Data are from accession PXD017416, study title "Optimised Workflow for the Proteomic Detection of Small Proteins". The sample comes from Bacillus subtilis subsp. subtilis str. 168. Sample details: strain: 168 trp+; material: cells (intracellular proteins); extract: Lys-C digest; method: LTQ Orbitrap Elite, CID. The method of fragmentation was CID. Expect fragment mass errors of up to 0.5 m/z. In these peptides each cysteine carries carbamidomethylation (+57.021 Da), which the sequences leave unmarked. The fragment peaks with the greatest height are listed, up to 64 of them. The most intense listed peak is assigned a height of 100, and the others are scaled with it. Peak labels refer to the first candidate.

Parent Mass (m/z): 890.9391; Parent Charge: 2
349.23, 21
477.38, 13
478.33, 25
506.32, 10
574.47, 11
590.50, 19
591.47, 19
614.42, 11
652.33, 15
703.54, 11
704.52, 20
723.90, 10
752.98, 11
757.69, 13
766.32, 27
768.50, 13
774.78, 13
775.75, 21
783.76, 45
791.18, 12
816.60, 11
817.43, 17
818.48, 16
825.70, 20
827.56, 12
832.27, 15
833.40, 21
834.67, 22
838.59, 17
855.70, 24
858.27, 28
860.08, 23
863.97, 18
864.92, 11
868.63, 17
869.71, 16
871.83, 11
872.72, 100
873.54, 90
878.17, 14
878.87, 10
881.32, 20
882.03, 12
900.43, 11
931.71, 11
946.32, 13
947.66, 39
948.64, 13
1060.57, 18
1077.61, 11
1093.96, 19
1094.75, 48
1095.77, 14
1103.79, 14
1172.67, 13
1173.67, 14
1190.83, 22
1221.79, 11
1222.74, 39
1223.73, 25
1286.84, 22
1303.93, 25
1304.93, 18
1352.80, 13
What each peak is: 349.23 [y3], 478.33 [y4], 591.47 [y5], 704.52 [y6], 947.66 [y8], 1094.75 [y9], 1222.74 [y10], 783.76 [y13^2], 1077.61 [b9], 1190.83 [b10], 1303.93 [b11], 574.47 [y5-17], 1060.57 [b9-17], 1172.67 [b10-18], 1173.67 [b10-17], 1286.84 [b11-17], 816.60 [b7-18 or y7-17], 834.67 [y14^2 or b7], 882.03 [parent-18^2], 1095.77 [y9+i], 1223.73 [y10+i], 1304.93 [b11+i]
Sequence: ITTNEQFNELIQ(deam)SDK
How sure: moderate, 70%
Alternatives: ITTNEQFNELIQSDK selected as M+1 [very low, 15%]
The 1 Da shift has two readings: isotope or deamidation.
Organism: Bacillus subtilis | Measured neutral mass: 1779.864 Da